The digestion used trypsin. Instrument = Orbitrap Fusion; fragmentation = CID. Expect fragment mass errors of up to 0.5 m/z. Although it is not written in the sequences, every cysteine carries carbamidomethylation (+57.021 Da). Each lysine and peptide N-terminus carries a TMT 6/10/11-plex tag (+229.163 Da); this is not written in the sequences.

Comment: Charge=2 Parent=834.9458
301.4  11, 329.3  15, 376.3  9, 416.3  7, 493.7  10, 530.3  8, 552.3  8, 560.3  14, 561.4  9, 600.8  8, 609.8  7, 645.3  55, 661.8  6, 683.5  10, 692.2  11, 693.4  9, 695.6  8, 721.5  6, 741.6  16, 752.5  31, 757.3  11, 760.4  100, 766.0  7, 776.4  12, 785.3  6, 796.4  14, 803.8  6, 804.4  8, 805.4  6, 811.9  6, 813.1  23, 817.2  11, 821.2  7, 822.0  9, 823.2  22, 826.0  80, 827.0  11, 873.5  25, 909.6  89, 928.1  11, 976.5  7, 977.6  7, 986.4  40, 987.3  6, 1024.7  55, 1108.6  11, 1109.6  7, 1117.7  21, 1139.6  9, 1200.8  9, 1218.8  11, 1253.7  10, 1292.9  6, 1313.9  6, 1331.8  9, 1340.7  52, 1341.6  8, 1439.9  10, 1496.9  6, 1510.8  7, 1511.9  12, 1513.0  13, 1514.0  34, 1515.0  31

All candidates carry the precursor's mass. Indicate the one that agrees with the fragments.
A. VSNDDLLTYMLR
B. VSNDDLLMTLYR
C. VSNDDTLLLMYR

VSNDDLLMTLYR, labeled B.

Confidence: 99%
Explained peaks: a1 (301.4), b1 (329.3), b2 (416.3), b3 (530.3), y4 (552.3), b4 (645.3), y5 (683.5), b5 (760.4), y6 (796.4), precursor-H2O^2 (826.0), b6 (873.5), y7 (909.6), b7 (986.4), b7 iso1 (987.3), y8 (1024.7), b8 (1117.7), y9 (1139.6), b9 (1218.8), y10 (1253.7), b10-H2O (1313.9), b10 (1331.8), y11 (1340.7), y11 iso1 (1341.6)